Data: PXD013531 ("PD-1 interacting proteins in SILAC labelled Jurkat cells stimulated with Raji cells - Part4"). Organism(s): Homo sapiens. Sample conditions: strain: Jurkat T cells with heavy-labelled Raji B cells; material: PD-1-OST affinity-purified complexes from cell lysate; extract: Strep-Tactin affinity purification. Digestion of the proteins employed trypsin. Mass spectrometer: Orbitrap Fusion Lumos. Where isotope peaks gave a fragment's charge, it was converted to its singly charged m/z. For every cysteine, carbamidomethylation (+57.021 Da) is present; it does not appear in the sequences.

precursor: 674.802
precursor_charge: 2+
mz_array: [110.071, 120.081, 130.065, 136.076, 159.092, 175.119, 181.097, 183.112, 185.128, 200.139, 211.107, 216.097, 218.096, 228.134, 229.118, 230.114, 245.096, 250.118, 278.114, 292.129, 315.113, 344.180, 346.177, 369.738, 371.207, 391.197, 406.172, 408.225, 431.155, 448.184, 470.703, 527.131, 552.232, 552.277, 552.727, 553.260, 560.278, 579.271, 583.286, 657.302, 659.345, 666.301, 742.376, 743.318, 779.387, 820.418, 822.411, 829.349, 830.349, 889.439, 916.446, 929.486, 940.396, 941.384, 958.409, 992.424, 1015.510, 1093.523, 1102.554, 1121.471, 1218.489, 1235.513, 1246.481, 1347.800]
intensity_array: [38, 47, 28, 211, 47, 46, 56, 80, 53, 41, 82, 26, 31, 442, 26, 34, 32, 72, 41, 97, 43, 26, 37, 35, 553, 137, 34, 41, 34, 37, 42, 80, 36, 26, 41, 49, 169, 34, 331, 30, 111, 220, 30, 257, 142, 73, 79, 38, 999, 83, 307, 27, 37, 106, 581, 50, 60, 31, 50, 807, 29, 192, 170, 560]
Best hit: INYQSCPDWR[+10.0083] (99%)
Mods: a heavy SILAC label on R10
Formula: C52[13C]6H83N13[15N]4O18S
Backbone bonds with an ion: 8 of 9
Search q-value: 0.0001
Protein: ADP-ribosyl cyclase/cyclic ADP-ribose hydrolase 1 (CD38, P28907)
Residues: 168-177
Organism: Homo sapiens
Observed mass: 1347.589 Da
Annotation: Y immonium 136.08; W immonium 159.09; y1 185.13; a2 200.14; b2-NH3 211.11; internal-QS 216.10; b2 228.13; internal-NY-CO 250.12; internal-NY 278.11; internal-YQ 292.13; y2 371.21; b3 391.20; internal-NYQ 406.17; y7-H2O++ 470.70; y8-H2O++ 552.23; y8-NH3++ 552.73; y4 583.29; y5 743.32; y6 830.35; y7-H2O 940.40; y7-NH3 941.38; y7 958.41; y8 1121.47; y9-NH3 1218.49; y9 1235.51